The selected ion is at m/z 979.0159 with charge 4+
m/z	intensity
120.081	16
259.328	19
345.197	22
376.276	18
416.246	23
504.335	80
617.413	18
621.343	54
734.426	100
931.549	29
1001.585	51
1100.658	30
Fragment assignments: 376.276: y1, 504.335: y2, 617.413: y3, 345.197: b1, 621.343: b3, 734.426: b4, 1001.585: b7, 1100.658: b8, 120.081: immonium F
First choice: [+229.1629]-DIYLPVAVPINPDGTFSIETYEDFLAWIQK[+229.1629] (90%)
Modifications: a TMT 6/10/11-plex tag on the N-terminus and a TMT 6/10/11-plex tag on K30; Formula: C180[13C]8H280N36[15N]2O52; Mass error: -7.6 ppm; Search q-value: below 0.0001; Precursor neutral mass: 3912.034 Da; Residues the ladder does not order: I2-Y3, P5-A7, P9-W27

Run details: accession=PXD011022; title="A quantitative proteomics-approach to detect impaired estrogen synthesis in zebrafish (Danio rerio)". Species: Danio rerio. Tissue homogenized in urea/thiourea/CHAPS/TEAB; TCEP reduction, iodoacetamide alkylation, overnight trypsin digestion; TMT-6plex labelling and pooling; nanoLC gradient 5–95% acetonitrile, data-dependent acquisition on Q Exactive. Enzyme used for proteolysis: trypsin. Acquired on Q Exactive.